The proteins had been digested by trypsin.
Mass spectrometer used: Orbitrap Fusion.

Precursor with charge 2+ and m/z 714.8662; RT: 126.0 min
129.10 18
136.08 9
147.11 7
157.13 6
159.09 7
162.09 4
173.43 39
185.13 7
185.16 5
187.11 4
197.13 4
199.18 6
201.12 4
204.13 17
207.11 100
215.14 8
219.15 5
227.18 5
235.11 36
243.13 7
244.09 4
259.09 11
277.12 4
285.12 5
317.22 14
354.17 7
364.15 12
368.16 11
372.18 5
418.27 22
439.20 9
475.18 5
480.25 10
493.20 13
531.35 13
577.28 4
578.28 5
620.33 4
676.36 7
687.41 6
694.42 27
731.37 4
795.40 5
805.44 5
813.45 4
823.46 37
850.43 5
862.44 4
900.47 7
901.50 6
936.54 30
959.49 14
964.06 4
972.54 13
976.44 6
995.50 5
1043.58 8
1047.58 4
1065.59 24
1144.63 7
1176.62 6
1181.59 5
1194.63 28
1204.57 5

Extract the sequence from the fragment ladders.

Charge 2+ and m/z 714.8662 put the neutral mass of the precursor at 1427.718 Da.

y series, read from the C-terminus, beginning at water plus a proton (19.018):
y1 147.11: +128.09 = K
y2 204.13: +57.02 = G
y3 317.22: +113.09 = L/I
y4 418.27: +101.05 = T
y5 531.35: +113.08 = L/I
y6 694.42: +163.07 = Y
y7 823.46: +129.04 = E
y8 936.54: +113.08 = L/I
y9 1065.59: +129.05 = E
y10 1194.63: +129.04 = E
Subtracting the last y ion from MH+: 234.10 = possibly A + Y, or F + S, or H + P (order not shown)

b ladder (N-terminus first), start = proton (1.007):
b2 235.11: +234.10 = possibly A + Y, or F + S, or H + P (order not shown)
b3 364.15: +129.04 = E
b4 493.20: +129.05 = E

So far the sequence reads [gap 234.10]EELEYLTLGK, with masses in place of the unread parts. Any L could be I.

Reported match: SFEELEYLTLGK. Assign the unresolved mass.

234.10: SF, 234.100 by calculation
Its calculated mass is 1427.718 Da, and the precursor gives 1427.718.

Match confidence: 99%
Peak labels:
a2+ 207.11
y7+ 823.46
b2+ 235.11
y8+ 936.54
y10+ 1194.63
y6+ 694.42
y9+ 1065.59
y4+ 418.27
y1-H2O+ 129.10
y2+ 204.13
y3+ 317.22
y5+ 531.35
b4+ 493.20
b3+ 364.15
int(EE) 259.09
imm Y 136.08
int(LT) 215.14
int(EL) 243.13
y1+ 147.11
int(EEL-H2O) 354.17
y10-H2O+ 1176.62
int(EEL) 372.18
b4-H2O+ 475.18
int(FE) 277.12
y2-NH3+ 187.11
y9-H2O+ 1047.58
int(LT-H2O) 197.13